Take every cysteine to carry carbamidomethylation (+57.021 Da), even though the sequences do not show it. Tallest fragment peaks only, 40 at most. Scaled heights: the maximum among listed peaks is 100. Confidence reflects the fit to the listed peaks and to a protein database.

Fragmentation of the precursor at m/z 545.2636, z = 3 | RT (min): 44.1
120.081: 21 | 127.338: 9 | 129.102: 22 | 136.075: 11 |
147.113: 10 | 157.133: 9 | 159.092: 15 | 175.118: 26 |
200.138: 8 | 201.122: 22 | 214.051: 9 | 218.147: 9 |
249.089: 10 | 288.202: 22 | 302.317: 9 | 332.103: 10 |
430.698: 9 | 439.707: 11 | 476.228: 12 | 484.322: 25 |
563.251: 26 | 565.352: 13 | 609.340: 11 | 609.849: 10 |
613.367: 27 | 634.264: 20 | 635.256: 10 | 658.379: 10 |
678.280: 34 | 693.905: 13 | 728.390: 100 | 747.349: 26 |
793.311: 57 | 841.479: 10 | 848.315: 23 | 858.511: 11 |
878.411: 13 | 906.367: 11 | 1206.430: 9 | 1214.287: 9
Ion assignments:
  175.118 y1
  476.228 y3
  563.251 y4
  678.280 y5
  793.311 y6
  484.322 b4
  613.367 b5
  728.390 b6
  841.479 b7
  159.092 Imm-W
Suggested sequence: RLTLEDLDDSWDR [high]
PTMs: none
Precursor mass error: -3.3 ppm
Explained intensity: 46%
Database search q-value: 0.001
Protein: Pre-mRNA-splicing factor 8 homolog (prp-8, P34369)
Residues: 1395-1407
Protein's organism: Caenorhabditis elegans
Order not fixed by the main ion series: R1-L4, W11-D12

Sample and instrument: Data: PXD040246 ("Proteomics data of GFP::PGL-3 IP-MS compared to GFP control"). The material is from Caenorhabditis elegans. Experimental condition: material: embryos; treatment: heat stress (26 °C); extract: GFP-Trap immunoprecipitation. Protein cleavage by trypsin. Spectra from Orbitrap Exploris 480, fragmentation method HCD.